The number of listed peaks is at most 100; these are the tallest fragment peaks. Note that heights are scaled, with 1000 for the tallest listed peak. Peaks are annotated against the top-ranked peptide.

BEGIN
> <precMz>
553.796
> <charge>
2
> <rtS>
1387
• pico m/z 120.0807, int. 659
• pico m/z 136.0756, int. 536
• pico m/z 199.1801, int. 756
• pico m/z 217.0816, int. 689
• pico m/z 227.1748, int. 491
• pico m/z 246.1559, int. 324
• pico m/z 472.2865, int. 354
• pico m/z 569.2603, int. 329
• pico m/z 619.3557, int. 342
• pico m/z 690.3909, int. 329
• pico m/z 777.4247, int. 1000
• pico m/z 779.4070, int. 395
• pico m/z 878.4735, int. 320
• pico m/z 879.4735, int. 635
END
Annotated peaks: {"472.2865": "y4", "619.3557": "y5", "690.3909": "y6", "777.4247": "y7", "217.0816": "b2", "120.0807": "imm(F)"}
Peptide call: TDLSAFPVTR
Match probability: 0.99
PTMs: none; Bond coverage: 5 of 9; Neutral mass: 1105.577 Da

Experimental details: Cleavage enzyme: trypsin. Tandem mass spectra were obtained on Orbitrap Astral.